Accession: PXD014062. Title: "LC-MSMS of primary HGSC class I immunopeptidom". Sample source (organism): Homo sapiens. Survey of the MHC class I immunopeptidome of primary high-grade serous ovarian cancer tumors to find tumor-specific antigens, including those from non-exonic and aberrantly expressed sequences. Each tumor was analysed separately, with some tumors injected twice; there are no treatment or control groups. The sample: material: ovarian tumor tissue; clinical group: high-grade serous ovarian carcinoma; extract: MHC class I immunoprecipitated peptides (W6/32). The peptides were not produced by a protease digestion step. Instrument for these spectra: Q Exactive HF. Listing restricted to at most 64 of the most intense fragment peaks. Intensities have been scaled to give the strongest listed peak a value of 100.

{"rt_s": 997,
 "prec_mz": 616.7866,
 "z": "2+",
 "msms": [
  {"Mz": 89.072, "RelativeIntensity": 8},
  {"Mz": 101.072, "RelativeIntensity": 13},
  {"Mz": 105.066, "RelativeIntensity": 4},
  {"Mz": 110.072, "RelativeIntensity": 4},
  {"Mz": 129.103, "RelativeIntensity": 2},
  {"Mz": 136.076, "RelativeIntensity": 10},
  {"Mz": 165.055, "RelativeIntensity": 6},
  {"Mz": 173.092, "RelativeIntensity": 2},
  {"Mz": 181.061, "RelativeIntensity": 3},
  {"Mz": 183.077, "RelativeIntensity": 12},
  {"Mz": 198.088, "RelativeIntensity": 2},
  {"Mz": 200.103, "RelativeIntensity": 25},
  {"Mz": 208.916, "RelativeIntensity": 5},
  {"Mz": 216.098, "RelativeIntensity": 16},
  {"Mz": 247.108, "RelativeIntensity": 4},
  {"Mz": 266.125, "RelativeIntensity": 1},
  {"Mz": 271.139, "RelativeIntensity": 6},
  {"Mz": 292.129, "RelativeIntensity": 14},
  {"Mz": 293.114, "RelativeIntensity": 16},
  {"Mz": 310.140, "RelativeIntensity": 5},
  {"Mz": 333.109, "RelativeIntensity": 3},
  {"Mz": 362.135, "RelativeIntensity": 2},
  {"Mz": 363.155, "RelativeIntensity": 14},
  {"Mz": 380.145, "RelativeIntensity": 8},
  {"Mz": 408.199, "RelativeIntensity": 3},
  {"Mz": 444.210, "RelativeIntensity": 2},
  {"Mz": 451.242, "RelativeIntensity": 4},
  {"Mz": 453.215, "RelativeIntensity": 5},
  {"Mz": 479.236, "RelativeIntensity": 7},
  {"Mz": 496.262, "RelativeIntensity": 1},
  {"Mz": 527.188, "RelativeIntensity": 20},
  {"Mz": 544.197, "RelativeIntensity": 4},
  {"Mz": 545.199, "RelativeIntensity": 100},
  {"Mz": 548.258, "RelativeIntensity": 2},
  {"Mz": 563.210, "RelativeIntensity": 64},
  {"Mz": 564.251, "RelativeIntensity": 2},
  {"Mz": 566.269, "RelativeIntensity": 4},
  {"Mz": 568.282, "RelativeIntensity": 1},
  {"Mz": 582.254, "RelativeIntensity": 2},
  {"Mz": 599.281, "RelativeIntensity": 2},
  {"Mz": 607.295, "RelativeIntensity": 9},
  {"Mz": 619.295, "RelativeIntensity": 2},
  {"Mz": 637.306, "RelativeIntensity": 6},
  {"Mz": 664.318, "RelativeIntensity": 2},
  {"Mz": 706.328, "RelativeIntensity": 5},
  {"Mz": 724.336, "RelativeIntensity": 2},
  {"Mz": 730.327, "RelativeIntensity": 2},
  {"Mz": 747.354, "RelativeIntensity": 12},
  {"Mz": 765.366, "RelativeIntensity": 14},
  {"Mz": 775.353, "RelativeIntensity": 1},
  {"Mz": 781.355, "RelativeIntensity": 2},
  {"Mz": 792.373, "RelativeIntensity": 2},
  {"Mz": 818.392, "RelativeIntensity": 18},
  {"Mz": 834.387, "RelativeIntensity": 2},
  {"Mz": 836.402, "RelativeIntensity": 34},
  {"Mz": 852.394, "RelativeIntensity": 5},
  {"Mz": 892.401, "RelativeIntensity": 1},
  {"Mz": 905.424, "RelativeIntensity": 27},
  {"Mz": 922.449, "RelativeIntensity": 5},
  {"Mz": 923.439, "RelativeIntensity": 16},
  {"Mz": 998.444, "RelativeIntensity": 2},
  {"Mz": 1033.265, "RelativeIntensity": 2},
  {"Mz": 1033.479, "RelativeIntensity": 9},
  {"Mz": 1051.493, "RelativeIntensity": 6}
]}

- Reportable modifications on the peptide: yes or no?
  None to report.

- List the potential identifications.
  AQAAHQGTASQY [99%]

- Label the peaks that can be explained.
  101.072 Q immonium, 110.072 H immonium, 136.076 Y immonium, 173.092 internal-TA, 183.077 b2-NH3+, 198.088 internal-SQ-H2O, 200.103 b2+, 216.098 internal-SQ, 266.125 internal-HQ, 271.139 b3+, 292.129 y2-H2O+, 293.114 y2-NH3+, 310.140 y2+, 380.145 y3-NH3+, 408.199 internal-QAAH, 451.242 a5+, 453.215 b10-H2O++, 479.236 b5+, 607.295 b6+, 664.318 b7+, 747.354 b8-H2O+, 765.366 b8+, 818.392 b9-H2O+, 836.402 b9+, 905.424 b10-H2O+, 923.439 b10+, 1033.479 y10+, 1051.493 b11+